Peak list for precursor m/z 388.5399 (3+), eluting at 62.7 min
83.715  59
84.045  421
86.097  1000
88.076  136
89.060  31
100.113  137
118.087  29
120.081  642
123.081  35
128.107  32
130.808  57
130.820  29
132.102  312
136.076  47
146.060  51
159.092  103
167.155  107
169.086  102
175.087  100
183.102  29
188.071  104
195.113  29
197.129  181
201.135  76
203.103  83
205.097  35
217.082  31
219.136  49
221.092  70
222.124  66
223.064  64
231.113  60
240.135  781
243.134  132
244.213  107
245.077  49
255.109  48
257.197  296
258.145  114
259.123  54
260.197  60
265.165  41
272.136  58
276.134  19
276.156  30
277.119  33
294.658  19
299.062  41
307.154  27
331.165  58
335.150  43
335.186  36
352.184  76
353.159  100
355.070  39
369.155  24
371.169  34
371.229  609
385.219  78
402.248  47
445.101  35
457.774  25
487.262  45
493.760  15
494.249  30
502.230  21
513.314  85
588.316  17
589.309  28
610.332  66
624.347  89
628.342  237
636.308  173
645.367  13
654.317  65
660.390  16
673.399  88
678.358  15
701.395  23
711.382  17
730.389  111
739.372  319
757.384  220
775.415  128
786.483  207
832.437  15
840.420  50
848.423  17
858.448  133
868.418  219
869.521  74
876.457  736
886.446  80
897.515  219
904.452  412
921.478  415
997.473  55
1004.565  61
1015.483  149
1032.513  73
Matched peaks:
ion	m/z
y1 +L	132.102
b2 +DR	272.136
b3 +I	385.219
b4 +K	513.314
b5 +D	628.342
b6 +E	757.384
b7 +F	904.452
b8 +Q	1032.513
y2-NH3	243.134
b2-NH3	255.109
b5-H2O	610.332
b6-H2O	739.372
b7-H2O	886.446
b8-NH3	1015.483
a7	876.457
imm(E-H2O)	84.045
imm(L/I)	86.097
imm(F)	120.081
Peptide call: DRIKDEFQL - almost certain, 99%
PTMs: none
Molecular formula: C51H82N14O17
Intensity explained: 42%
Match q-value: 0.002
Observed mass: 1162.598 Da
Stretches of unproven order: D1-R2

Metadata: The sample was sourced from Homo sapiens. Experimental condition: material: lung tumor tissue; clinical group: non-small cell lung carcinoma; extract: MHC class I immunoprecipitation (W6/32), eluted peptides. Digestion enzyme: none used. The spectra were recorded on orbitrap.